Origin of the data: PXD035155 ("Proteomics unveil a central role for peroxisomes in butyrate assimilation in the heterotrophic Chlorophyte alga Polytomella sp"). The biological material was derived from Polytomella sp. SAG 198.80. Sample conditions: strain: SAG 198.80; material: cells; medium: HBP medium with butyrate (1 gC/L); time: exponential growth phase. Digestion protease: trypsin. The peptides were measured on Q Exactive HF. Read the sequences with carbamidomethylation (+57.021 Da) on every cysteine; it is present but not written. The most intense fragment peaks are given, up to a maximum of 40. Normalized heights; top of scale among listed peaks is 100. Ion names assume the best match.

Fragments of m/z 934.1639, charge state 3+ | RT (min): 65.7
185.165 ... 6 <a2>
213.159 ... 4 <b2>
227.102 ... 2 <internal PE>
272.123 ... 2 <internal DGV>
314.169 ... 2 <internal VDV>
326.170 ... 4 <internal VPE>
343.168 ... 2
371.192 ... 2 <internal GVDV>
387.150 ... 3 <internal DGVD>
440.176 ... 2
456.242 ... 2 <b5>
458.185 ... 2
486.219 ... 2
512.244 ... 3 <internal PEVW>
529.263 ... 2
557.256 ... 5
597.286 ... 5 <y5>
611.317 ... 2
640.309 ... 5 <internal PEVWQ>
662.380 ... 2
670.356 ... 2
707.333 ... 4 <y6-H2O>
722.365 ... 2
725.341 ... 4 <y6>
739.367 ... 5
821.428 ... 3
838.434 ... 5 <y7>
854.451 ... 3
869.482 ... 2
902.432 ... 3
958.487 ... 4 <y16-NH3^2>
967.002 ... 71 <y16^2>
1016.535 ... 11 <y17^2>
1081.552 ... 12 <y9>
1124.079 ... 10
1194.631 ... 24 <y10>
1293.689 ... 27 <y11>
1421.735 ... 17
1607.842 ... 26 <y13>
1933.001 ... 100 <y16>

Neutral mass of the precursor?
The calculation (m/z − 1.00728) × 3 returns 2799.470 Da.

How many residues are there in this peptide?
25 amino acid residues.

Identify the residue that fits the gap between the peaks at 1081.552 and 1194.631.
With a residue mass of 113.084, leucine or isoleucine (L/I) matches the gap of 113.079.

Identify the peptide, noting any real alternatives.
- IVADGVDVVPEVWQVLDKIQSFSEK (confidence 99%)

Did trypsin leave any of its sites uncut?
The number of missed sites is 1: after K18.

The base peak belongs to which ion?
It is y16 at m/z 1933.001: the last 16 residues (PEVWQVLDKIQSFSEK), charge 1+.